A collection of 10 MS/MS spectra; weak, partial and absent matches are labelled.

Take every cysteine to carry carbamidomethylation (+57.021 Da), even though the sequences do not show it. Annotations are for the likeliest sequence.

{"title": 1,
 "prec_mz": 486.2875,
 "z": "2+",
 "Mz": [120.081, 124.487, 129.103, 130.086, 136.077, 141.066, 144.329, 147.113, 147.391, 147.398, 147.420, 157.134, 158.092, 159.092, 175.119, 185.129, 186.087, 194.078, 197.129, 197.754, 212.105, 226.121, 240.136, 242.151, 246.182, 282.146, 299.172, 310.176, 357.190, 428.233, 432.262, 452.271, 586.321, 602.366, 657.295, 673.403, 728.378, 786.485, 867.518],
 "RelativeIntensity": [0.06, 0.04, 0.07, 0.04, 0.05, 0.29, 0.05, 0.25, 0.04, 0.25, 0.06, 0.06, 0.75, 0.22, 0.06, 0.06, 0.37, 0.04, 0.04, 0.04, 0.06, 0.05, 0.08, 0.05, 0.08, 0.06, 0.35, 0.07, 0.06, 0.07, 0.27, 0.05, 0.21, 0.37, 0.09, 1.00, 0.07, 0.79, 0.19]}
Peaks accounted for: 129.103 (y1-H2O) | 130.086 (y1-NH3) | 147.113 (y1) | 157.134 (int. AL-CO) | 158.092 (a2) | 159.092 (immonium W) | 185.129 (int. AL) | 186.087 (b2) | 242.151 (int. LAG) | 246.182 (y2) | 282.146 (b3-NH3) | 299.172 (b3) | 357.190 (int. GIW) | 432.262 (y3) | 602.366 (y5) | 673.403 (y6) | 786.485 (y7)
Best hit: NALAGIWVK (confidence 0.95)
Modified residues: none
Explained intensity: 71%

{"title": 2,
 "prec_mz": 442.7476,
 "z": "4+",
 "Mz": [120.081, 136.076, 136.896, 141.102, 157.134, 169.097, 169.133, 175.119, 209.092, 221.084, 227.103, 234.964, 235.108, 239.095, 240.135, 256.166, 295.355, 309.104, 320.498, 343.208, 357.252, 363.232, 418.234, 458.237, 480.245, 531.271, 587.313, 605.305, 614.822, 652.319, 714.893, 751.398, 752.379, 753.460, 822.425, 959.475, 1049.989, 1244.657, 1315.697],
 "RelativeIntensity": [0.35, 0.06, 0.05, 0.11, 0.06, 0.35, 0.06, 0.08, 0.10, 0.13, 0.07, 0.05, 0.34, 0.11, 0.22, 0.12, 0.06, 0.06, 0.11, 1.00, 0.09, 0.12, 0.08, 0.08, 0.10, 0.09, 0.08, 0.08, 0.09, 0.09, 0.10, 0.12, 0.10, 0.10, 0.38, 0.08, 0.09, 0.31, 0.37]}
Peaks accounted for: 141.102 (int. PA-CO) | 169.097 (int. PA) | 169.133 (a2) | 175.119 (y1) | 240.135 (int. PAA) | 256.166 (int. AAL) | 320.498 (y9^3) | 343.208 (y3) | 458.237 (y4) | 480.245 (y9^2) | 587.313 (y11^2) | 652.319 (y6) | 714.893 (y14^2) | 822.425 (y8) | 959.475 (y9) | 1244.657 (y12) | 1315.697 (y13)
Best hit: VPAALAALTHAVGHDPAR at M+1 (confidence 0.90)
Modified residues: none
Explained intensity: 60%

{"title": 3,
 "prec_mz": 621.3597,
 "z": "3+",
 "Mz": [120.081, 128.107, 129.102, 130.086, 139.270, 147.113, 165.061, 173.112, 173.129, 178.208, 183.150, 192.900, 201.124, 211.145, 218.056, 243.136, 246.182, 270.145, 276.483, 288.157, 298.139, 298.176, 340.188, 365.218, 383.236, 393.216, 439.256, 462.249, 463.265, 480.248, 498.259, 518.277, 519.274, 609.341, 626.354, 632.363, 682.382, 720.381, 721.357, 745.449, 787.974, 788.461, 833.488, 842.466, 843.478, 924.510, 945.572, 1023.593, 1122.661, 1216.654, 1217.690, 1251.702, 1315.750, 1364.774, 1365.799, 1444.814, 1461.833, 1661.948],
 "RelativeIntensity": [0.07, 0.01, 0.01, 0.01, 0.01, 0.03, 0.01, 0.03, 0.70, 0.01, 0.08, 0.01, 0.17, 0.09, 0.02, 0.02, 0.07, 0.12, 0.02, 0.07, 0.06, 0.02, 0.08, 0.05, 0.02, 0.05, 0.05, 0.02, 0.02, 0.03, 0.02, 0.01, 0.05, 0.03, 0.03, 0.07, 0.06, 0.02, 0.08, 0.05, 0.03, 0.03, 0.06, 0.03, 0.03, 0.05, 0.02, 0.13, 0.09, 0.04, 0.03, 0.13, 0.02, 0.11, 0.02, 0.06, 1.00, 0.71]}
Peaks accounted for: none
Best hit: unidentified

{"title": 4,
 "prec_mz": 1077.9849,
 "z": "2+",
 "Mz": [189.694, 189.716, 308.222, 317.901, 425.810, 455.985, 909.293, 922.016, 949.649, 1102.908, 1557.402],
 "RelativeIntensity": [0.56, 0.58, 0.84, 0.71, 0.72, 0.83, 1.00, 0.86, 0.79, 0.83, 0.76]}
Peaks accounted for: none
Best hit: no confident match

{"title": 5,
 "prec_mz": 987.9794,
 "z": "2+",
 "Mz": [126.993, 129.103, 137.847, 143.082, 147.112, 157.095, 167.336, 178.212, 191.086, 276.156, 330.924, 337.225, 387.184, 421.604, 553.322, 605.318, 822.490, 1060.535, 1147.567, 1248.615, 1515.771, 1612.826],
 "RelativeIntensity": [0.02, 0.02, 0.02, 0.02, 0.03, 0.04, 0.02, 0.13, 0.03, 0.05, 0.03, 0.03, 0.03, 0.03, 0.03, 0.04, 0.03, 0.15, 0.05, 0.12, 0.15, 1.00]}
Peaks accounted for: none
Best hit: no confident match

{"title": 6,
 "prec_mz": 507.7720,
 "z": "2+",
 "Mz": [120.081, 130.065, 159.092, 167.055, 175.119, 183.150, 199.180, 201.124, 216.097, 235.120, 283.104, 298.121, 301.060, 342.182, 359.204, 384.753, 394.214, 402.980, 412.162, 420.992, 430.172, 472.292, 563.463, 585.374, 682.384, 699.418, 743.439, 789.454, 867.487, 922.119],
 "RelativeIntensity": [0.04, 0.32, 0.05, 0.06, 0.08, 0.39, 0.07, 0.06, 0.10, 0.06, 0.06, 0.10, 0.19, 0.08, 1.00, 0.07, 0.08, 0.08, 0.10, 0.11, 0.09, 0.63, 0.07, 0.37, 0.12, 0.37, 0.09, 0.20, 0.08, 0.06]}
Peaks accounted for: 120.081 (immonium F) | 175.119 (y1) | 283.104 (b3) | 412.162 (b4-H2O) | 430.172 (b4) | 585.374 (y5) | 789.454 (y7)
Best hit: [Gln->pyro-Glu]-QNGFTPLVR (confidence 0.65)

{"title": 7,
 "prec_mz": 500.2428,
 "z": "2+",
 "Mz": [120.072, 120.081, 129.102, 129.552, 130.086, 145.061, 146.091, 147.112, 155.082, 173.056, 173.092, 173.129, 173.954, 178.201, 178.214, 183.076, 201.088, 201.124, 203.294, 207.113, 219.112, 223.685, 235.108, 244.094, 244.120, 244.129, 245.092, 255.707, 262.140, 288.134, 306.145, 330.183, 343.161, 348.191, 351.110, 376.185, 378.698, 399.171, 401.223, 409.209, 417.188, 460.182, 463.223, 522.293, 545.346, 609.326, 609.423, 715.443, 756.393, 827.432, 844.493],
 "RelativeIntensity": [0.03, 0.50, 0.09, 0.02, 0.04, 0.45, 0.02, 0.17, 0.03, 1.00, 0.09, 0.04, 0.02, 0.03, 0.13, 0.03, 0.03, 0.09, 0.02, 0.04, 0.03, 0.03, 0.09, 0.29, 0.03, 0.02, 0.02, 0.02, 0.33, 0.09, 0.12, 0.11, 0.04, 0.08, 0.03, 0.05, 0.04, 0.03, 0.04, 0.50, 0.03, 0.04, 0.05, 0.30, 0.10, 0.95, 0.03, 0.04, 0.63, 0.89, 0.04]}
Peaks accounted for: none
Best hit: no reliable match

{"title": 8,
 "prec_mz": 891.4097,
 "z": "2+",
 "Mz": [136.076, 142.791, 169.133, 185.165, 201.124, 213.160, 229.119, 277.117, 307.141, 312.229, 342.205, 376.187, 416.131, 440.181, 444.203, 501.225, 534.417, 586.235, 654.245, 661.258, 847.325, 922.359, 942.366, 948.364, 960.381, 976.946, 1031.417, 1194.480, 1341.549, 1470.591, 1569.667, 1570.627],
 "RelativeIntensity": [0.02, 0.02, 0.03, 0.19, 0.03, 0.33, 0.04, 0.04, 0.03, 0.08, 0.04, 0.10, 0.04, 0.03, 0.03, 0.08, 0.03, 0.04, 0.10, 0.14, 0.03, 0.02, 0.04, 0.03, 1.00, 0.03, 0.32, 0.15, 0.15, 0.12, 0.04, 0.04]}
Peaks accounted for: none
Best hit: none found

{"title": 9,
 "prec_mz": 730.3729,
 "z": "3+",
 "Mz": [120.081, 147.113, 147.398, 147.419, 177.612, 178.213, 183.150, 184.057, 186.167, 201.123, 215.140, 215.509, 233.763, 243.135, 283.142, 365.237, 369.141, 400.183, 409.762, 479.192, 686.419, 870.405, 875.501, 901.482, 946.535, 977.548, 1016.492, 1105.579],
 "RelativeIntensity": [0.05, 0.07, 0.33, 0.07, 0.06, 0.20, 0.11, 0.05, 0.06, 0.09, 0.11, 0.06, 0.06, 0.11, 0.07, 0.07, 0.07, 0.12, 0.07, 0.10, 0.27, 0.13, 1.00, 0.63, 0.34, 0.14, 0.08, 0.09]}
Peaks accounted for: none
Best hit: no peptide assigned

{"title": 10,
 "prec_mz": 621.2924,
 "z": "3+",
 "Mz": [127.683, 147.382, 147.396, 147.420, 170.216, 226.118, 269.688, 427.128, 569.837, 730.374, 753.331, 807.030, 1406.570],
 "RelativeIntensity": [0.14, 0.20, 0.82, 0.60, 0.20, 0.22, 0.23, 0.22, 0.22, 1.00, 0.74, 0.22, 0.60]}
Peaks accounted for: 226.118 (b3-H2O) | 730.374 (y6) | 753.331 (y13^2) | 1406.570 (y12)
Best hit: AATIVGDCENTPPHSHR (confidence 0.60)

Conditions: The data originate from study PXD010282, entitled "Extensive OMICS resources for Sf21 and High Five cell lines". Species in the dataset: Spodoptera frugiperda and Trichoplusia ni. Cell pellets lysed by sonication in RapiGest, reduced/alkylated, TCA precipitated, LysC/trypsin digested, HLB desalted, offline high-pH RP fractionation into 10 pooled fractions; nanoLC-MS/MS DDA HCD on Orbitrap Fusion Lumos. Digestion was done with trypsin. Processing: isotope clusters collapsed and converted to charge 1; other peaks left as measured.